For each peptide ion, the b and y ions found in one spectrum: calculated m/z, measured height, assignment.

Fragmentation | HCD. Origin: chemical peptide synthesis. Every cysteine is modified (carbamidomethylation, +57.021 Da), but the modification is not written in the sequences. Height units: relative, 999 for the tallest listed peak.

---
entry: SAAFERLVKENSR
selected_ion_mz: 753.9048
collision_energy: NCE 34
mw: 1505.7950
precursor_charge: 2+
mz_array: [159.076, 175.119, 230.114, 262.151, 376.194, 377.182, 501.296, 501.790, 505.237, 506.225, 565.817, 566.311, 623.333, 633.331, 639.352, 662.326, 666.849, 674.870, 710.389, 732.400, 775.410, 845.484, 874.478, 1002.573, 1131.616, 1245.659, 1332.691]
intensity_array: [591, 832, 738, 219, 986, 202, 999, 226, 272, 111, 145, 132, 150, 512, 94, 419, 195, 189, 99, 590, 174, 797, 405, 353, 371, 111, 202]
ion: ["b2", "y1", "b3", "y2", "y3", "b4", "y8^2", "b9^2", "y4", "b5", "y9^2", "b10^2", "b11^2", "y5", "y10^2", "b6", "b12^2", "y11^2", "y12^2", "y6", "b7", "y7", "b8", "b9", "b10", "b11", "b12"]

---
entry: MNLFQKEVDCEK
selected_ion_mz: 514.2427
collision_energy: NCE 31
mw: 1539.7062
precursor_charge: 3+
mz_array: [147.113, 246.091, 359.175, 436.186, 454.213, 518.242, 551.213, 591.777, 648.319, 650.281, 705.340, 779.324, 891.439, 907.419, 1035.478, 1182.546]
intensity_array: [362, 581, 111, 404, 169, 147, 415, 700, 611, 398, 999, 529, 48, 483, 205, 174]
ion: ["y1", "b2", "b3", "y3", "y7^2", "y8^2", "y4", "y9^2", "y10^2", "y5", "y11^2", "y6", "b7", "y7", "y8", "y9"]

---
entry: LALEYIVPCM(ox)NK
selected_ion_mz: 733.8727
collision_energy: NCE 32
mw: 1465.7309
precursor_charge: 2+
mz_array: [147.113, 185.128, 261.156, 298.213, 382.675, 408.191, 427.255, 568.222, 590.318, 665.275, 703.403, 764.343, 802.471, 877.427, 1040.490, 1169.533, 1282.617, 1353.654]
intensity_array: [4, 292, 18, 117, 4, 56, 86, 52, 114, 999, 27, 281, 4, 119, 112, 43, 12, 5]
ion: ["y1", "b2", "y2", "b3", "y6^2", "y3", "b4", "y4", "b5", "y5", "b6", "y6", "b7", "y7", "y8", "y9", "y10", "y11"]

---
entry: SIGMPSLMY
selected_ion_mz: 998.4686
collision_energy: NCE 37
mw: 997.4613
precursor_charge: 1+
mz_array: [182.081, 201.123, 258.145, 313.122, 389.185, 610.291]
intensity_array: [83, 507, 999, 163, 76, 88]
ion: ["y1", "b2", "b3", "y2", "b4", "y5"]

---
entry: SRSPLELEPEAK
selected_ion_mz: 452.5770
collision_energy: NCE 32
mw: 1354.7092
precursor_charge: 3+
mz_array: [147.113, 166.090, 214.616, 218.150, 222.626, 244.140, 271.158, 331.172, 335.680, 347.193, 392.222, 428.225, 444.245, 541.309, 573.288, 670.352, 686.372, 783.436, 815.415, 912.479]
intensity_array: [64, 18, 75, 369, 76, 77, 23, 387, 19, 54, 26, 42, 999, 490, 134, 726, 219, 164, 123, 31]
ion: ["y1", "b3^2", "b4^2", "y2", "y4^2", "b2", "b5^2", "b3", "b6^2", "y3", "b7^2", "b4", "y4", "b5", "y5", "b6", "y6", "b7", "y7", "b8"]

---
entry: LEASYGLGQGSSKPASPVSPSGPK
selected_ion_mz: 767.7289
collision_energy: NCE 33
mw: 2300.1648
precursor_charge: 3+
mz_array: [147.113, 243.134, 244.166, 301.187, 314.171, 384.716, 485.272, 512.277, 572.304, 576.325, 671.372, 691.867, 755.897, 768.425, 784.407, 840.949, 855.457, 869.460, 926.494, 950.992, 994.508, 1023.547, 1030.026, 1094.548, 1151.642, 1382.727]
intensity_array: [50, 499, 65, 65, 120, 26, 255, 22, 167, 18, 31, 43, 30, 999, 257, 87, 118, 301, 25, 137, 155, 546, 181, 41, 44, 49]
ion: ["y1", "b2", "y2", "y3", "b3", "y8^2", "y5", "y11^2", "y6", "y12^2", "y7", "y15^2", "y16^2", "y8", "y17^2", "y18^2", "y9", "y19^2", "y10", "y20^2", "y21^2", "y11", "y22^2", "y23^2", "y12", "y15"]

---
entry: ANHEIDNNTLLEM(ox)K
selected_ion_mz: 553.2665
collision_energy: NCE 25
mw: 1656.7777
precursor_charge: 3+
mz_array: [147.113, 186.087, 268.641, 294.148, 323.146, 325.183, 340.654, 375.707, 397.675, 423.191, 432.728, 452.189, 454.696, 505.220, 536.275, 547.263, 561.762, 565.273, 618.304, 649.359, 680.300, 750.407, 794.343, 864.450, 908.386, 1009.433, 1122.517]
intensity_array: [32, 22, 31, 185, 47, 97, 25, 46, 38, 214, 9, 89, 184, 370, 999, 874, 28, 117, 10, 787, 136, 250, 198, 50, 164, 110, 18]
ion: ["y1", "b2", "y4^2", "y2", "b3", "y5^2", "b6^2", "y6^2", "b7^2", "y3", "y7^2", "b4", "b8^2", "b9^2", "y4", "y9^2", "b10^2", "b5", "b11^2", "y5", "b6", "y6", "b7", "y7", "b8", "b9", "b10"]

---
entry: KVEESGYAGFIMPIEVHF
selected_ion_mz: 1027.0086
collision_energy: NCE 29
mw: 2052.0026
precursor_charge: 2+
mz_array: [228.171, 303.145, 357.213, 402.214, 486.256, 531.256, 573.288, 591.295, 630.309, 644.340, 705.342, 741.393, 793.373, 826.405, 864.410, 872.433, 875.940, 913.427, 921.431, 944.469, 985.518, 1068.500, 1132.586, 1181.584, 1189.607, 1260.645, 1312.624, 1423.708, 1480.729, 1522.761, 1567.761]
intensity_array: [57, 999, 121, 300, 99, 172, 82, 44, 69, 21, 38, 735, 197, 60, 275, 370, 22, 29, 89, 395, 163, 178, 82, 274, 238, 151, 365, 23, 44, 20, 42]
ion: ["b2", "y2", "b3", "y3", "b4", "y4", "b5", "b11^2", "b6", "y5", "b13^2", "y6", "b7", "b15^2", "b8", "y7", "b16^2", "y16^2", "b9", "b17^2", "y8", "b10", "y9", "b11", "y10", "y11", "b12", "y12", "y13", "b14", "y14"]

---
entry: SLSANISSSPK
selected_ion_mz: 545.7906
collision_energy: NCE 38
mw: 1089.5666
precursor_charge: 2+
mz_array: [147.113, 201.123, 244.166, 288.155, 331.198, 418.230, 473.235, 505.262, 618.346, 732.389, 803.426, 890.458]
intensity_array: [412, 639, 775, 130, 332, 206, 94, 696, 235, 385, 288, 999]
ion: ["y1", "b2", "y2", "b3", "y3", "y4", "b5", "y5", "y6", "y7", "y8", "y9"]

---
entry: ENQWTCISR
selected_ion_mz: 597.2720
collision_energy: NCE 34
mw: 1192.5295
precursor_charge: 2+
mz_array: [175.119, 244.093, 262.151, 318.660, 372.151, 375.235, 535.266, 558.231, 636.313, 822.393, 950.451, 1064.494]
intensity_array: [144, 82, 298, 14, 93, 155, 438, 25, 999, 755, 190, 9]
ion: ["y1", "b2", "y2", "y5^2", "b3", "y3", "y4", "b4", "y5", "y6", "y7", "y8"]

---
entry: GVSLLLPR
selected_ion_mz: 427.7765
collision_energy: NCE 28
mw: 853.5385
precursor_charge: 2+
mz_array: [157.097, 175.119, 244.129, 272.172, 385.256, 498.340, 611.424, 698.456]
intensity_array: [299, 94, 148, 220, 396, 978, 283, 999]
ion: ["b2", "y1", "b3", "y2", "y3", "y4", "y5", "y6"]

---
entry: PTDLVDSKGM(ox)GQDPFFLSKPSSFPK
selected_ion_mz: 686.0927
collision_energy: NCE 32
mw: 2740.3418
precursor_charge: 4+
mz_array: [147.113, 199.108, 244.166, 314.135, 331.679, 391.234, 395.727, 427.219, 439.243, 478.266, 495.785, 526.287, 559.263, 561.291, 565.298, 569.319, 623.293, 629.310, 641.314, 642.853, 662.351, 672.008, 680.806, 691.379, 701.019, 728.346, 739.361, 748.893, 772.384, 790.446, 802.867, 810.079, 841.433, 848.421, 856.441, 877.478, 882.104, 943.461, 990.562, 1137.630, 1381.751]
intensity_array: [261, 428, 999, 618, 43, 75, 59, 384, 31, 47, 94, 180, 27, 40, 79, 180, 48, 32, 160, 52, 891, 41, 297, 452, 100, 65, 103, 48, 143, 117, 103, 67, 114, 141, 75, 389, 93, 67, 247, 135, 67]
ion: ["y1", "b2", "y2", "b3", "y6^2", "y3", "y7^2", "b4", "y8^2", "y4", "y9^2", "b5", "b11^2", "y15^3", "y5", "y10^2", "b12^2", "y17^3", "b6", "y11^2", "y6", "y18^3", "b13^2", "y12^2", "y19^3", "b7", "y20^3", "y13^2", "y21^3", "y7", "b15^2", "y22^3", "y15^2", "y23^3", "b8", "y8", "y24^3", "y17^2", "y9", "y10", "y12"]

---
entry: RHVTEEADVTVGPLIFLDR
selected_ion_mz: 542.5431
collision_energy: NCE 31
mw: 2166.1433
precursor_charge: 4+
mz_array: [175.119, 247.645, 275.653, 290.146, 294.167, 312.167, 332.195, 376.688, 380.188, 393.236, 403.230, 412.206, 432.218, 437.263, 465.774, 469.720, 494.283, 519.254, 550.298, 569.778, 623.326, 647.823, 663.382, 696.349, 752.369, 752.891, 776.466, 823.406, 873.519, 930.541, 938.433, 1029.609, 1037.501, 1138.549, 1237.617, 1294.639]
intensity_array: [175, 21, 26, 66, 25, 20, 30, 125, 39, 50, 220, 82, 41, 284, 60, 760, 50, 251, 999, 477, 64, 417, 653, 84, 79, 49, 219, 70, 292, 294, 349, 51, 139, 53, 33, 60]
ion: ["y1", "b4^2", "y4^2", "y2", "b2", "b5^2", "y5^2", "b6^2", "b10^3", "b3", "y3", "b7^2", "b12^3", "y7^2", "y8^2", "b8^2", "b4", "b9^2", "y4", "b10^2", "b5", "b12^2", "y5", "b13^2", "b6", "b14^2", "y6", "b7", "y7", "y8", "b8", "y9", "b9", "b10", "b11", "b12"]